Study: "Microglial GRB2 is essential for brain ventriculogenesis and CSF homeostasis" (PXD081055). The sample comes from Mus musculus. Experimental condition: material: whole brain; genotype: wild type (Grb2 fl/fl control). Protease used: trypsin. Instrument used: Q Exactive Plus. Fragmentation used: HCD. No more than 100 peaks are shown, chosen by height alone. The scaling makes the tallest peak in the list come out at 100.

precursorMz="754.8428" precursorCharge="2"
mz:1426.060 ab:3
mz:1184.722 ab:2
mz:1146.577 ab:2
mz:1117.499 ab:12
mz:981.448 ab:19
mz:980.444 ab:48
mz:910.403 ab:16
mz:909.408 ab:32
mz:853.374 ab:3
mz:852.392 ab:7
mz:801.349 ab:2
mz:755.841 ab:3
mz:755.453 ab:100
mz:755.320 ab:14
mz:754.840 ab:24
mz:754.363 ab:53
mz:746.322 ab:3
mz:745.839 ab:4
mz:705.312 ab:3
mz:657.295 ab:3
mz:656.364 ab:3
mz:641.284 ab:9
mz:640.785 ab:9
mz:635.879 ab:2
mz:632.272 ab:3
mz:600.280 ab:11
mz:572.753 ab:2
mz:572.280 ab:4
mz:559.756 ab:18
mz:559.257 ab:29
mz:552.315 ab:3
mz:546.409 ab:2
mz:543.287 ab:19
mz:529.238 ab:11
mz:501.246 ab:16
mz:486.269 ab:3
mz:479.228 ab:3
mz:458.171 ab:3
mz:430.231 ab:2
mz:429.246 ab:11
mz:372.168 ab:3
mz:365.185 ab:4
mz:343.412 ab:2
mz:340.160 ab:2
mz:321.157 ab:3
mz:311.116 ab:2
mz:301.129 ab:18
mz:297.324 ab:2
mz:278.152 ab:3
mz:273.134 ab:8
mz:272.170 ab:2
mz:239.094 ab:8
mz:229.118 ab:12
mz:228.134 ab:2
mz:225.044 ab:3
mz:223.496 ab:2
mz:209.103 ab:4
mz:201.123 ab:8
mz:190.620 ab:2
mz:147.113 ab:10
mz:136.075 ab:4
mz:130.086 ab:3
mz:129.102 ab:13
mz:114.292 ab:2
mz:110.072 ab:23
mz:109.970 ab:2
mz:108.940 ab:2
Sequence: VEYHAGGSTQNSMK (99%)
Theoretical neutral mass: 1507.6725 Da | Backbone bonds with an ion: 11 of 13 | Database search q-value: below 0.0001 | Organism: Mus musculus | Residues the ladder does not order: G7-S8, T9-Q10
Peaks accounted for: 147.113 is y1, 278.152 is y2, 365.185 is y3, 479.228 is y4, 852.392 is y8, 909.408 is y9, 980.444 is y10, 1117.499 is y11, 559.257 is y11(2+), 640.785 is y12(2+), 705.312 is y13(2+), 229.118 is b2, 529.238 is b4, 600.280 is b5, 657.295 is b6, 801.349 is b8, 572.753 is b11(2+), 129.102 is y1-18, 130.086 is y1-17, 632.272 is y12-17(2+), 201.123 is a2, 501.246 is a4, 572.280 is a5, 745.839 is parent-18(2+), 746.322 is parent-17(2+), 754.840 is parent(2+), 209.103 is int(HA), 273.134 is int(YH-28), 301.129 is int(YH), 372.168 is int(YHA), 110.072 is Imm-H, 136.075 is Imm-Y, 559.756 is y11(2+) iso1, 641.284 is y12(2+) iso1, 981.448 is y10 iso1